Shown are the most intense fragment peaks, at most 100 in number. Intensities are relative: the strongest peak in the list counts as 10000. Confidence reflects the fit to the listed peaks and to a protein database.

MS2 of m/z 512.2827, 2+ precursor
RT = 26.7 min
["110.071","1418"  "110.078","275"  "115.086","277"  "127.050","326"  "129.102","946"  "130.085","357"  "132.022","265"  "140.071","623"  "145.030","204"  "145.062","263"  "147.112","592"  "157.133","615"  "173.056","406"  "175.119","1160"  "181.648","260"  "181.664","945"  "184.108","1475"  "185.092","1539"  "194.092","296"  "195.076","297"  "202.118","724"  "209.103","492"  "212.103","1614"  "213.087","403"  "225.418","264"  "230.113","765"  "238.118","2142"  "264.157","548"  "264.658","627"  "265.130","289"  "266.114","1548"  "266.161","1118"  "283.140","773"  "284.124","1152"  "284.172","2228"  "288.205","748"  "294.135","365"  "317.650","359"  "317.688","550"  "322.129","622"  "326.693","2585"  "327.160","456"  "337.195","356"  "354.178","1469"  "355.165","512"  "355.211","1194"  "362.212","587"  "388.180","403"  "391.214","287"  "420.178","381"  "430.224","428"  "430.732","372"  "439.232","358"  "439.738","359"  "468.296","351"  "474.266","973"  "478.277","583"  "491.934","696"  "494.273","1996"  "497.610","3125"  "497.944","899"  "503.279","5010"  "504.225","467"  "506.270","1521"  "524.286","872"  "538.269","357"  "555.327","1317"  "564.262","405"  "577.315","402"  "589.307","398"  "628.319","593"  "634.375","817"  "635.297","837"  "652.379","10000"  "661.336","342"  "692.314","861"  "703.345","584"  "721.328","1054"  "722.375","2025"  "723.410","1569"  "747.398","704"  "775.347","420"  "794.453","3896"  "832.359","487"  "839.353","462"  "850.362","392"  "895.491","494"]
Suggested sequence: QTAAPSIAHK 0.99
Mods: none
Chemical formula: C44H74N14O14
Calculated mass: 1022.5509 Da
Cleavages seen: 9 of 9
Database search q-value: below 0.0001
Organism: Mycobacterium tuberculosis
Observed mass: 1022.551 Da
Explained peaks:
m/z 652.379: y6
m/z 503.279: parent-H2O^2
m/z 794.453: y8
m/z 326.693: y6^2
m/z 284.172: y2
m/z 722.375: b8-H2O
m/z 212.103: b2-H2O
m/z 723.410: y7
m/z 185.092: int PS
m/z 506.270: int PSIAH
m/z 354.178: b4-H2O
m/z 110.071: H immonium
m/z 555.327: y5
m/z 355.211: y3
m/z 284.124: b3-NH3
m/z 266.161: y2-H2O
m/z 129.102: y1-H2O
m/z 634.375: y6-H2O
m/z 283.140: b3-H2O
m/z 230.113: b2
m/z 202.118: a2
m/z 147.112: y1
m/z 362.212: y7^2
m/z 317.688: y6-H2O^2
m/z 355.165: b4-NH3
m/z 895.491: y9
m/z 209.103: int AH
m/z 430.224: b9-H2O^2
m/z 213.087: b2-NH3
m/z 439.738: y9-NH3^2
m/z 439.232: b9^2
m/z 130.085: y1-NH3
m/z 538.269: b6-H2O
m/z 468.296: y4

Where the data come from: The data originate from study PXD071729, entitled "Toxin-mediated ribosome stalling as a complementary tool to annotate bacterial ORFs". The sample comes from Mycobacterium tuberculosis H37Rv. Proteins were subjected to digestion with trypsin. Acquisition instrument: Orbitrap Eclipse.